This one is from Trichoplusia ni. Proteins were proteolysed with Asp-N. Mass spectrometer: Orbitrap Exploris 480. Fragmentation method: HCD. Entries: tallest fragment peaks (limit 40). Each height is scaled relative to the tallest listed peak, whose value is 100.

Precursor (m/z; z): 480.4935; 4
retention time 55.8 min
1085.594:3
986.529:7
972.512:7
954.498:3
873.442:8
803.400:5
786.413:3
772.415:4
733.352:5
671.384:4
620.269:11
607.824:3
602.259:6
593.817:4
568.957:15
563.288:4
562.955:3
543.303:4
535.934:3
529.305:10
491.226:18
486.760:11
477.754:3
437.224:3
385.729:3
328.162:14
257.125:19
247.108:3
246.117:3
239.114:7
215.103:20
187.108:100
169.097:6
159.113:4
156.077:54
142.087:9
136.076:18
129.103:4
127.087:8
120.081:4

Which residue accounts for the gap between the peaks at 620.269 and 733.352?
Peak-to-peak difference 113.083; matches leucine or isoleucine (L/I), residue mass 113.084.

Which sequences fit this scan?
DVVSIRAKDSDLEYATH (99%)

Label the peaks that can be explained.
* 187.108 = a2
* 156.077 = y1
* 215.103 = b2
* 257.125 = y2
* 491.226 = y4
* 136.076 = immonium Y
* 568.957 = y15+++
* 328.162 = y3
* 620.269 = y5
* 873.442 = b16-H2O++
* 239.114 = y2-H2O
* 602.259 = y5-H2O
* 803.400 = y14++
* 733.352 = y6
* 246.117 = y4++
* 535.934 = y14+++